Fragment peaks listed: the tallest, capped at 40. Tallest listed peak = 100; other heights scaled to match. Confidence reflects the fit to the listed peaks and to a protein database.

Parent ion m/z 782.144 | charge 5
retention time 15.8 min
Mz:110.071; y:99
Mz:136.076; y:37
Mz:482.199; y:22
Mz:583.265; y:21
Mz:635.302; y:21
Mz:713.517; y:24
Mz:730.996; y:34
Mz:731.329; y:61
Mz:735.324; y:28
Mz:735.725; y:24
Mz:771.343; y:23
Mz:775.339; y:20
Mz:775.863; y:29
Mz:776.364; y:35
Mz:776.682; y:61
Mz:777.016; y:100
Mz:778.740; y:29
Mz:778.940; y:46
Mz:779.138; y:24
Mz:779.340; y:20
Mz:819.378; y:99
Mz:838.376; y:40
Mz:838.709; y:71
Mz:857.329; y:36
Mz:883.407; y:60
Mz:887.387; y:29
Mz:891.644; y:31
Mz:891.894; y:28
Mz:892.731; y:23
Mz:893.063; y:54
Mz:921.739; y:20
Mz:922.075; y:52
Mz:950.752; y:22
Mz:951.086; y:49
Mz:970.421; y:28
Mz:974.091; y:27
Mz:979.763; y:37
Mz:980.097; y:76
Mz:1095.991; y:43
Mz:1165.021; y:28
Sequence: SEQHGSSSGLSSSYGQHGSGSHQSSGHGRQGSGSGHSPSR
Assignment confidence: probable
Calculated monoisotopic mass: 3905.6795 Da
Bond coverage: 12 of 39
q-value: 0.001
Taxon: Homo sapiens
Order not fixed by the main ion series: S1-H4, G5-L10, G15-Q16, G18-H22, S25-H27, G28-R40
Peak assignments:
110.07 → immonium H
136.08 → immonium Y
482.20 → b4+
635.30 → y13++
731.00 → y23+++
731.33 → y23+++ iso1
775.86 → y16++
776.36 → y16++ iso1
776.68 → y24+++
777.02 → y24+++ iso1
778.74 → precursor-NH3^5
778.94 → precursor-NH3^5 iso1
779.14 → precursor-NH3^5 iso2
779.34 → precursor-NH3^5 iso3
819.38 → y17++
838.38 → y26+++
838.71 → y26+++ iso1
883.41 → y18++
892.73 → y27+++
893.06 → y27+++ iso1
921.74 → y28+++
922.08 → y28+++ iso1
950.75 → y29+++
951.09 → y29+++ iso1
970.42 → b10+
979.76 → y30+++
980.10 → y30+++ iso1
1095.99 → y23++

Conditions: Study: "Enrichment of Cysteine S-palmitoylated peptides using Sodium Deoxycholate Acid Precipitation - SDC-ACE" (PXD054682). Organisms in this study: Acyrthosiphon pisum and Mus musculus. The sample: material: tissue membrane protein fraction (pooled TMT mix of six tissues); tmt channels: kidney, heart, brain, liver, brown adipose tissue, white adipose tissue (2 replicates each), tissue mixture; extract: SDC-ACE enriched de-palmitoylated peptides; method: TMTpro labelling, high pH RP fractionation, Orbitrap Exploris 480, HCD; fraction: high pH fraction 02. Digestion protease: trypsin. Fragmentation technique: HCD.